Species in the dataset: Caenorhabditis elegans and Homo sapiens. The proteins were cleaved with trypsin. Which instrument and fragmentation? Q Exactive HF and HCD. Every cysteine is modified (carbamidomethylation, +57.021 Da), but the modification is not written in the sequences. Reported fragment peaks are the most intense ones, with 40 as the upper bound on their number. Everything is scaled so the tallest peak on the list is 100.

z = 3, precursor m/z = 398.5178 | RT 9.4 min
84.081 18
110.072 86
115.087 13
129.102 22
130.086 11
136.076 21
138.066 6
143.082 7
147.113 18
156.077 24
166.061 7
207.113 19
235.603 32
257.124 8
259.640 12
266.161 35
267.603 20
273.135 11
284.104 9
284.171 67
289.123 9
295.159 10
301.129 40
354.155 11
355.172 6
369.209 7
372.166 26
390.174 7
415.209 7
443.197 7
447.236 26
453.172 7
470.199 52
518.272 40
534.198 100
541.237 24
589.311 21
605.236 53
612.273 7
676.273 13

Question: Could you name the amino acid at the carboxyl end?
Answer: Lysine, written K.

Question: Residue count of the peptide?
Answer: Residue count: 10.

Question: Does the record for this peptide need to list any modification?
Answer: Yes. Reportable: oxidation on M1.

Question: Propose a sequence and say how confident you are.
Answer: M(+15.99)RDDAAAYHK
Probability correct: 0.99

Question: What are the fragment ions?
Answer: 84.081 is imm. K-NH3, 110.072 is imm. H, 115.087 is internal AA-CO, 129.102 is y1-H2O, 130.086 is y1-NH3, 136.076 is imm. Y, 143.082 is internal AA, 147.113 is y1, 259.640 is y4++, 266.161 is y2-H2O, 267.603 is b4++, 273.135 is internal YH-CO, 284.171 is y2, 295.159 is y5++, 301.129 is internal YH, 355.172 is b3-CH4SO, 372.166 is internal AYH, 447.236 is y3, 470.199 is b4-CH4SO, 518.272 is y4, 534.198 is b4, 541.237 is b5-CH4SO, 589.311 is y5, 605.236 is b5, 612.273 is b6-CH4SO, 676.273 is b6

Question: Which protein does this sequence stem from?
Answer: Small ribosomal subunit protein eS6 (rps-6, Q9NEN6, Caenorhabditis elegans), residues 202 to 211.

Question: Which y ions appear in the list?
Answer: y1, y2, y3, y4 and y5.